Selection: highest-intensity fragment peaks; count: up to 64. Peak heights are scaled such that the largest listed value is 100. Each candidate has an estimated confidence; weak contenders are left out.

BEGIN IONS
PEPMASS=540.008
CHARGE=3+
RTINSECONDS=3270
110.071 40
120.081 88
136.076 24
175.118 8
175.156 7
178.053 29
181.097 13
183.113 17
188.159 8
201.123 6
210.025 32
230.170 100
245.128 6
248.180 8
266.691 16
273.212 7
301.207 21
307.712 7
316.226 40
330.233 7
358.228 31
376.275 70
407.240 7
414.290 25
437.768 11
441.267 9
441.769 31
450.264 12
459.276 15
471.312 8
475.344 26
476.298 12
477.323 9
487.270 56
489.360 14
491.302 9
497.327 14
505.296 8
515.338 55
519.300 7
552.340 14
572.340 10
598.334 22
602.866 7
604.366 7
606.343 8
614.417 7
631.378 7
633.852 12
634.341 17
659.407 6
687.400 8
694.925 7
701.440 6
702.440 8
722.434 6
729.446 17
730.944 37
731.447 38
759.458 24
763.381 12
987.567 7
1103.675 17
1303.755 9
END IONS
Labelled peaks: y1 376.275; y2 475.344; y3 2+ 316.226; y7 1103.675; y7 2+ 552.340; y8 2+ 602.866; y9 2+ 659.407; b1 301.207; b2 414.290; b3 515.338; b5 759.458; b7 987.567; b8 2+ 572.340; y3-NH3 614.417; y3-NH3 2+ 307.712; y4-NH3 729.446; b3-H2O 497.327; a1 273.212; imm F 120.081; cleaved tag 230.170
Potential peptides: {"(+229.16)-ALTPFIDRVK(+229.16)": 0.99}
Modified residues: a TMT 6/10/11-plex tag on the N-terminus and a TMT 6/10/11-plex tag on K10
Theoretical neutral mass: 1617.0020 Da
Backbone bonds with an ion: 7 of 9
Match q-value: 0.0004
Neutral mass: 1617.002 Da
Residues the ladder does not order: P4-F5, I6-D7

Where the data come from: Cleavage enzyme: trypsin.